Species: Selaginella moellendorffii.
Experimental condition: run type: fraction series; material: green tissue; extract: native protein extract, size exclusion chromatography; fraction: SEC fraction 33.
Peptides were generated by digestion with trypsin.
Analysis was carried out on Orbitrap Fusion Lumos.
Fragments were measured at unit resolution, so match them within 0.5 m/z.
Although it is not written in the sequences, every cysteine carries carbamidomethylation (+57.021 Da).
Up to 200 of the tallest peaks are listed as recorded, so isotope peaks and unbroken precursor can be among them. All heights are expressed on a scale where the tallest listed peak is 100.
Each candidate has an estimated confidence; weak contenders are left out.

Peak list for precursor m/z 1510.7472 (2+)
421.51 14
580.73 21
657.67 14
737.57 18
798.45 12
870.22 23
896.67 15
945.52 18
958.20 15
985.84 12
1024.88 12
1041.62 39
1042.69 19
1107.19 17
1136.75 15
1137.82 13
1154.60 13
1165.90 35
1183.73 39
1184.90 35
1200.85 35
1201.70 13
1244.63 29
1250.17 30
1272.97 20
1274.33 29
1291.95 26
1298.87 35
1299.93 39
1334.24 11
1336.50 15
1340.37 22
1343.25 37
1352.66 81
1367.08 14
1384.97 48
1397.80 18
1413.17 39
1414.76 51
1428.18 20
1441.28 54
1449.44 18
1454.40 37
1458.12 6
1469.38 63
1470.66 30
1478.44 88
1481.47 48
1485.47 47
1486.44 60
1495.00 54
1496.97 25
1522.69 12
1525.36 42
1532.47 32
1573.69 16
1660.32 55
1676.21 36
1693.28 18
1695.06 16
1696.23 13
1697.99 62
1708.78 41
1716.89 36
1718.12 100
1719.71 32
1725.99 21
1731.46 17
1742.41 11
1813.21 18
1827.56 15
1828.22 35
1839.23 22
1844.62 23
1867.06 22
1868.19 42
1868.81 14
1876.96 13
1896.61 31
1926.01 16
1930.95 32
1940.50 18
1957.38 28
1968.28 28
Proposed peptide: AGSEAGALLVDGLGDGILLDAADQDFDFVR
Match confidence: very likely
PTMs: none; Molecular formula: C132H206N34O47; Error: +0.8 ppm; Intensity explained: 13%; Backbone bonds with an ion: 8 of 29; Stretches of unproven order: A1-L8, L9-L13, G14-D15, G16-I17, A21-Q24, D25-D27, F28-R30
Fragment matches: y(3) (421.51), y(6) (798.45), y(10) (1183.73), y(11) (1298.87), y(15) (1695.06), y(17) (1867.06), b(8) (657.67), b(13) (1154.60), b(17) (1496.97), y(16)-H2O^2 (896.67), b(13)-H2O (1136.75), y(8) or b(12) (1041.62), b(13)-H2O M+1 (1137.82), y(10) M+1 (1184.90), y(15) M+1 (1696.23)